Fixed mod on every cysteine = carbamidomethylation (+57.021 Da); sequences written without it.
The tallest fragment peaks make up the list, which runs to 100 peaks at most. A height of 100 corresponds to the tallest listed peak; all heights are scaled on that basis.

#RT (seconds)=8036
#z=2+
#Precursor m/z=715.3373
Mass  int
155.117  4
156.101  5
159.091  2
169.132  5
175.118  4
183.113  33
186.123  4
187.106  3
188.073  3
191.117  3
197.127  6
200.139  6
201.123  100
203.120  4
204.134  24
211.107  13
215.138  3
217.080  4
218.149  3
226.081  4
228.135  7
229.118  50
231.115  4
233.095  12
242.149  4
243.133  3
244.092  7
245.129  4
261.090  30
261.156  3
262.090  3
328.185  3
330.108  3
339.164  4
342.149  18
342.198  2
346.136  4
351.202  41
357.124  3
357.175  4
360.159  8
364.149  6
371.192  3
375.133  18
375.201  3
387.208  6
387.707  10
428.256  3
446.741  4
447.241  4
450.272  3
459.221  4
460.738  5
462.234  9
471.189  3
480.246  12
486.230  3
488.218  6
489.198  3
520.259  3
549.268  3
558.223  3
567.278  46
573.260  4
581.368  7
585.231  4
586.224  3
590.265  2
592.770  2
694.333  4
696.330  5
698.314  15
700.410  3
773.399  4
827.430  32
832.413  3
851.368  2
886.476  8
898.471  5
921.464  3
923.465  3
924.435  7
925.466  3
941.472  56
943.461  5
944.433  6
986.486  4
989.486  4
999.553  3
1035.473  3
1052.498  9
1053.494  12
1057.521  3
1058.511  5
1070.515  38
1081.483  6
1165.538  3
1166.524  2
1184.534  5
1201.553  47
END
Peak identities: 204.134: y2 +GK | 351.202: y3 +F | 480.246: y4 +E | 567.278: y5 +S | 827.430: y7 +LF | 941.472: y8 +N | 1070.515: y9 +E | 1201.553: y10 +M | 229.118: b2 +EV | 360.159: b3 +M | 489.198: b4 +E | 186.123: y2-18 | 187.106: y2-17 | 462.234: y4-18 | 549.268: y5-18 | 696.330: y6-18 | 923.465: y8-18 | 1052.498: y9-18 | 1053.494: y9-17 | 1184.534: y10-17 | 592.770: y10-17^2+ | 211.107: b2-18 | 342.149: b3-18 | 471.189: b4-18 | 585.231: b5-18 | 698.314: b6-18 | 201.123: a2 | 200.139: internal-NL-28 | 203.120: internal-VM-28 | 217.080: internal-SE | 226.081: internal-EN-18 | 228.135: internal-NL | 231.115: internal-VM | 233.095: internal-ME-28 | 244.092: internal-EN | 261.090: internal-ME | 339.164: internal-ENL-18 | 357.124: internal-MEN-18 | 357.175: internal-ENL | 364.149: internal-FSE | 375.133: internal-MEN | 375.201: internal-NLF | 488.218: internal-MENL
Candidate: EVMENLFSEFGK - confident
Modifications: none | Chemical formula: C64H96N14O21S | Calculated mass: 1428.6595 Da | Protein: Probable inorganic carbon transporter subunit DabA (dabA, O67026) | Protein positions: 138-149

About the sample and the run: Sample: Aquifex aeolicus. Experimental condition: strain: VF5; material: cells; medium: SME mineral medium with thiosulfate under H2/CO2; time: late exponential phase; extract: total protein extract (5% SDS), S-Trap digestion. Digest: trypsin. Instrument used: Q Exactive. Fragmentation used: HCD.